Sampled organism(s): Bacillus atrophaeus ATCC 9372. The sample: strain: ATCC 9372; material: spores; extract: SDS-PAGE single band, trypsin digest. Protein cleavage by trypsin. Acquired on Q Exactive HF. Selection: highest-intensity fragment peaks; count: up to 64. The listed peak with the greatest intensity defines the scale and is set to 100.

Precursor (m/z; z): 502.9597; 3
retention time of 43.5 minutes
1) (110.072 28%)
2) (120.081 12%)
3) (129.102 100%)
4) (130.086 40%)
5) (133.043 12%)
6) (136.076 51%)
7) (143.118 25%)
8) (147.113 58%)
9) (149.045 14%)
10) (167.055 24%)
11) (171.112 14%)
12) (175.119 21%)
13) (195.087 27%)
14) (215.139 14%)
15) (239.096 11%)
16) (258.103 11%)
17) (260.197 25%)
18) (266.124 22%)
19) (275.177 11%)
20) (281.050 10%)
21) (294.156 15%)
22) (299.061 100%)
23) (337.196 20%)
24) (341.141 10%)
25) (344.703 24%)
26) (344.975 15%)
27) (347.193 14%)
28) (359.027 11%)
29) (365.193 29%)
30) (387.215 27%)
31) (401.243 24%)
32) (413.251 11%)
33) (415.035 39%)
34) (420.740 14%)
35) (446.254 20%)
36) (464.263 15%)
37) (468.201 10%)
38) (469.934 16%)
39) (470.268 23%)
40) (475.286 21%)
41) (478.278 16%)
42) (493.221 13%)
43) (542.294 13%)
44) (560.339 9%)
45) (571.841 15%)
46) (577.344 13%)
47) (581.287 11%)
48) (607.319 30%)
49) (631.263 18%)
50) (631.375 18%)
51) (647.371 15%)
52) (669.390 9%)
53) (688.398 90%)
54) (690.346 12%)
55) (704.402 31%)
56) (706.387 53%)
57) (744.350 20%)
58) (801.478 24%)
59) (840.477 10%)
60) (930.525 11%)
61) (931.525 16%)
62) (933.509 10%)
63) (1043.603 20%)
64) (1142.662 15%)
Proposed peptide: VAGHVLEIGGVKAEK, probability 0.99
Calculated monoisotopic mass: 1505.8566 Da; Precursor error: +0.5 ppm; Matched intensity: 56%; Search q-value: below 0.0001; Protein match: Chorismate synthase (aroC, A0ABM5LY20); Position in protein: 159-173; Protein's organism: Bacillus atrophaeus; Observed mass: 1505.857 Da; Order taken from the database: G3-H4, A13-E14
Explained peaks: imm. H 110.072; y1-H2O 129.102; y1-NH3 130.086; a2 143.118; y1 147.113; b2 171.112; GH internal 195.087; AGH internal 266.124; GHV internal 294.156; a4 337.196; y7++ 344.703; y3 347.193; b4 365.193; y8++ 401.243; b5-H2O 446.254; b5 464.263; y14+++ 469.934; y14+++ M+1 470.268; y4 475.286; y11++ 571.841; b6 577.344; y6 631.375; y7 688.398; y14++ 704.402; b7 706.387; y8 801.478; y9 930.525; b10 933.509; y10 1043.603; y11 1142.662